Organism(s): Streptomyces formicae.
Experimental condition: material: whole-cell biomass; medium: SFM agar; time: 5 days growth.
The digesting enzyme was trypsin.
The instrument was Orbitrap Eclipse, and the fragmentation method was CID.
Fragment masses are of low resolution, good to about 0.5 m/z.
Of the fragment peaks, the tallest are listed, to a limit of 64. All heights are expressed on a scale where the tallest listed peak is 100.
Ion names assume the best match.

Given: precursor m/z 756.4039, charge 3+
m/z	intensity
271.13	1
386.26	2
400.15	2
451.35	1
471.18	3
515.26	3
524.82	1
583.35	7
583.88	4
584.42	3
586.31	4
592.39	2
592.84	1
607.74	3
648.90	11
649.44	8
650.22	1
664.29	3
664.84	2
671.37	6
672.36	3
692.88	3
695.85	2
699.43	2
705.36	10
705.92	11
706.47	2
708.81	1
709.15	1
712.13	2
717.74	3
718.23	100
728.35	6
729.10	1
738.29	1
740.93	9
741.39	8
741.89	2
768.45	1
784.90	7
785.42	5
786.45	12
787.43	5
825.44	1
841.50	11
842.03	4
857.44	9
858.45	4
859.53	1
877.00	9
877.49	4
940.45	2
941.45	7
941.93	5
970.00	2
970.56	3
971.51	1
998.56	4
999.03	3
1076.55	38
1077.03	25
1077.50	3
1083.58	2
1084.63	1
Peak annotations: [(515.26, "y5"), (586.31, "y6"), (664.29, "b10^2+"), (692.88, "b11^2+"), (699.43, "y7"), (718.23, "b19^3+"), (728.35, "b12^2+"), (741.39, "y15^2+"), (784.90, "b13^2+"), (786.45, "b5"), (787.43, "b5 M+1"), (841.50, "b14^2+"), (857.44, "a6"), (877.00, "b15^2+"), (941.45, "b16^2+"), (970.00, "b17^2+"), (998.56, "b18^2+"), (1076.55, "b19^2+")]
Potential peptides: {"[+304.2071]-HGADTVVDDLGALLAEGGRP": "99%"}
Elemental formula: C91[13C]7H160N26[15N]2O33
Monoisotopic mass: 2266.1878 Da
Precursor error: +0.9 ppm
Intensity explained: 58%
Bonds covered: 11 of 19
Source protein: Beta-phosphoglucomutase (KY5_7209, A0A291QL20)
Protein's organism: Streptomyces formicae
Observed mass: 2266.190 Da
Order taken from the database: H1-T5, V6-L10